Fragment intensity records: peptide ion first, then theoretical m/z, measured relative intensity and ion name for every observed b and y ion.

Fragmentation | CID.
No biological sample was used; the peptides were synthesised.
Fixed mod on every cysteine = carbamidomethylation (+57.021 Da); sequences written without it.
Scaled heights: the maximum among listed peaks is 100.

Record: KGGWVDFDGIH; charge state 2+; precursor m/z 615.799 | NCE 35
m/z 269.161: 2 = y2
m/z 326.182: 28 = y3
m/z 401.690: 1 = y7(2+)
m/z 429.224: 7 = b4
m/z 441.209: 4 = y4
m/z 453.211: 2 = b8(2+)
m/z 481.722: 9 = b9(2+)
m/z 494.730: 2 = y8(2+)
m/z 523.241: 2 = y9(2+)
m/z 528.293: 16 = b5
m/z 538.264: 4 = b10(2+)
m/z 551.751: 4 = y10(2+)
m/z 588.278: 59 = y5
m/z 643.320: 31 = b6
m/z 703.305: 18 = y6
m/z 790.388: 6 = b7
m/z 802.373: 14 = y7
m/z 905.415: 51 = b8
m/z 962.437: 10 = b9
m/z 988.452: 3 = y8
m/z 1045.474: 6 = y9
m/z 1075.521: 100 = b10
m/z 1102.495: 28 = y10

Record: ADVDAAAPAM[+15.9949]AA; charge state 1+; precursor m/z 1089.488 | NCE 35
m/z 476.217: 100 = y5
m/z 543.241: 2 = b6
m/z 547.254: 27 = y6
m/z 614.278: 7 = b7
m/z 618.292: 4 = y7
m/z 689.329: 3 = y8
m/z 711.331: 1 = b8
m/z 782.368: 6 = b9
m/z 929.403: 24 = b10
m/z 1000.440: 36 = b11

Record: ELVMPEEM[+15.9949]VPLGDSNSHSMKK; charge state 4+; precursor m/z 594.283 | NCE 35
m/z 434.215: 13 = y12(3+)
m/z 473.243: 2 = b4
m/z 516.250: 1 = y14(3+)
m/z 545.751: 2 = y10(2+)
m/z 559.264: 2 = y15(3+)
m/z 602.293: 3 = y11(2+)
m/z 634.629: 100 = y17(3+)
m/z 650.819: 36 = y12(2+)
m/z 678.309: 14 = y18(3+)
m/z 700.354: 4 = y13(2+)
m/z 711.332: 3 = y19(3+)
m/z 773.871: 4 = y14(2+)
m/z 975.416: 4 = b8
m/z 1074.485: 2 = b9

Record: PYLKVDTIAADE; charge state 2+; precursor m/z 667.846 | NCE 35
m/z 261.123: 4 = b2
m/z 263.087: 13 = y2
m/z 334.124: 4 = y3
m/z 374.207: 4 = b3
m/z 405.162: 8 = y4
m/z 465.768: 1 = b8(2+)
m/z 501.287: 8 = b9(2+)
m/z 502.302: 6 = b4
m/z 518.246: 2 = y5
m/z 536.805: 11 = b10(2+)
m/z 537.787: 5 = y10(2+)
m/z 594.319: 100 = b11(2+)
m/z 601.371: 6 = b5
m/z 619.293: 5 = y6
m/z 716.398: 10 = b6
m/z 734.320: 2 = y7
m/z 817.445: 4 = b7
m/z 833.389: 2 = y8
m/z 930.529: 30 = b8
m/z 961.484: 5 = y9
m/z 1001.567: 20 = b9
m/z 1072.604: 20 = b10
m/z 1074.568: 10 = y10
m/z 1187.631: 4 = b11
m/z 1237.631: 1 = y11

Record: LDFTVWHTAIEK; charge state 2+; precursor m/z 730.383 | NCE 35
m/z 229.118: 1 = b2
m/z 276.155: 11 = y2
m/z 376.187: 2 = b3
m/z 389.239: 4 = y3
m/z 442.735: 3 = y7(2+)
m/z 460.277: 7 = y4
m/z 477.234: 5 = b4
m/z 492.269: 5 = y8(2+)
m/z 542.793: 10 = y9(2+)
m/z 561.324: 17 = y5
m/z 576.303: 6 = b5
m/z 592.809: 1 = b10(2+)
m/z 616.327: 100 = y10(2+)
m/z 657.330: 1 = b11(2+)
m/z 673.841: 13 = y11(2+)
m/z 698.383: 49 = y6
m/z 762.382: 4 = b6
m/z 884.462: 84 = y7
m/z 899.441: 9 = b7
m/z 983.531: 21 = y8
m/z 1000.489: 4 = b8
m/z 1071.526: 5 = b9
m/z 1084.579: 11 = y9
m/z 1184.610: 23 = b10
m/z 1231.647: 3 = y10
m/z 1313.652: 9 = b11

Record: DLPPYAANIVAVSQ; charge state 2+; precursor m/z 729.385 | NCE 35
m/z 234.108: 27 = y2
m/z 333.177: 4 = y3
m/z 404.214: 10 = y4
m/z 503.282: 11 = y5
m/z 586.287: 3 = b5
m/z 616.366: 4 = y6
m/z 657.324: 10 = b6
m/z 801.446: 6 = y8
m/z 842.404: 3 = b8
m/z 872.484: 4 = y9
m/z 955.488: 13 = b9
m/z 1054.557: 20 = b10
m/z 1125.594: 9 = b11
m/z 1132.600: 1 = y11
m/z 1224.662: 100 = b12
m/z 1311.694: 10 = b13

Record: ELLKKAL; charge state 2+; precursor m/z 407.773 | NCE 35
m/z 203.139: 20 = y2
m/z 243.134: 40 = b2
m/z 286.710: 20 = y5(2+)
m/z 331.234: 40 = y3
m/z 342.226: 60 = b6(2+)
m/z 343.252: 80 = y6(2+)
m/z 459.329: 60 = y4
m/z 572.413: 100 = y5
m/z 683.445: 60 = b6

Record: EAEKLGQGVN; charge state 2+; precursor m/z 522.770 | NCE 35
m/z 201.087: 7 = b2
m/z 232.129: 7 = y2
m/z 289.151: 31 = y3
m/z 314.669: 3 = b6(2+)
m/z 330.130: 10 = b3
m/z 407.209: 17 = b8(2+)
m/z 417.209: 34 = y4
m/z 422.730: 17 = y8(2+)
m/z 456.743: 48 = b9(2+)
m/z 458.225: 24 = b4
m/z 474.231: 100 = y5
m/z 571.309: 17 = b5
m/z 587.315: 76 = y6
m/z 628.330: 10 = b6
m/z 715.410: 45 = y7
m/z 756.389: 21 = b7
m/z 813.410: 7 = b8
m/z 844.452: 24 = y8
m/z 912.479: 66 = b9

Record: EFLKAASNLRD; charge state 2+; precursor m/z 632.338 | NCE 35
m/z 277.118: 10 = b2
m/z 290.146: 2 = y2
m/z 390.202: 6 = b3
m/z 403.230: 3 = y3
m/z 437.741: 22 = y8(2+)
m/z 494.283: 25 = y9(2+)
m/z 517.273: 6 = y4
m/z 518.297: 6 = b4
m/z 565.819: 54 = b10(2+)
m/z 567.817: 22 = y10(2+)
m/z 589.334: 11 = b5
m/z 604.305: 37 = y5
m/z 660.372: 6 = b6
m/z 675.342: 55 = y6
m/z 746.379: 100 = y7
m/z 747.404: 33 = b7
m/z 861.446: 1 = b8
m/z 874.474: 26 = y8
m/z 987.558: 5 = y9

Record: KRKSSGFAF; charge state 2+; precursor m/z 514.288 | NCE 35
m/z 166.086: 7 = y1
m/z 237.123: 5 = y2
m/z 285.203: 2 = b2
m/z 322.696: 1 = b6(2+)
m/z 384.192: 1 = y3
m/z 396.230: 22 = b7(2+)
m/z 413.298: 5 = b3
m/z 431.748: 100 = b8(2+)
m/z 441.213: 22 = y4
m/z 450.240: 4 = y8(2+)
m/z 500.330: 4 = b4
m/z 587.362: 1 = b5
m/z 644.384: 3 = b6
m/z 743.372: 3 = y7
m/z 791.452: 9 = b7
m/z 862.489: 5 = b8
m/z 899.473: 2 = y8

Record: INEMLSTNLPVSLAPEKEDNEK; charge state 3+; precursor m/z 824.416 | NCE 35
m/z 357.177: 6 = b3
m/z 488.217: 8 = b4
m/z 494.733: 2 = y8(2+)
m/z 601.301: 7 = b5
m/z 688.333: 2 = b6
m/z 728.370: 12 = y13(2+)
m/z 784.912: 9 = y14(2+)
m/z 789.381: 3 = b7
m/z 841.933: 15 = y15(2+)
m/z 892.457: 26 = y16(2+)
m/z 903.424: 2 = b8
m/z 935.973: 100 = y17(2+)
m/z 984.011: 3 = b18(2+)
m/z 988.458: 3 = y8
m/z 992.515: 59 = y18(2+)
m/z 1016.508: 1 = b9
m/z 1058.036: 34 = y19(2+)
m/z 1059.495: 11 = y9
m/z 1098.546: 1 = b20(2+)
m/z 1113.561: 6 = b10
m/z 1122.557: 40 = y20(2+)
m/z 1163.068: 1 = b21(2+)
m/z 1179.578: 3 = y21(2+)